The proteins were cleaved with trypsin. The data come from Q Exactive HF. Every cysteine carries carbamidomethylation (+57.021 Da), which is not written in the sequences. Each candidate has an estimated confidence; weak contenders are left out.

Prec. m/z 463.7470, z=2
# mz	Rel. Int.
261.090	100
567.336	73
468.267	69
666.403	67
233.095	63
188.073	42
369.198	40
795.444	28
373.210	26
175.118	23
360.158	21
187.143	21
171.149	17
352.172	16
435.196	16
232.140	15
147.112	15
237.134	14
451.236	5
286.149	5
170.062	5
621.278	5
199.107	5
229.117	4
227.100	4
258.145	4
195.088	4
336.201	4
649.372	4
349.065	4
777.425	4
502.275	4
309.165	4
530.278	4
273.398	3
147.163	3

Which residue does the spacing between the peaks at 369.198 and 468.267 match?
The distance between the peaks is 99.069, which fits the residue mass of valine (V), 99.068.

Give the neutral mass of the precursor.
Result 925.479 Da; calc: (m/z − 1.00728) × 2.

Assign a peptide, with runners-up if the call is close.
MEVVVHGR
Estimated confidence: secure, 99%

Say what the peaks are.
{"y1": 175.118, "y2": 232.140, "y3": 369.198, "y4": 468.267, "y5": 567.336, "y6": 666.403, "y7": 795.444, "b2": 261.090, "b3": 360.158, "y3-NH3": 352.172, "y4-NH3": 451.236, "y6-NH3": 649.372, "a2": 233.095, "int(HG)": 195.088, "int(EV)": 229.117, "int(VH)": 237.134, "int(VVH)": 336.201}

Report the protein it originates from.
Gamma-interferon-inducible protein 16 (IFI16, Q16666), residues 714 to 721.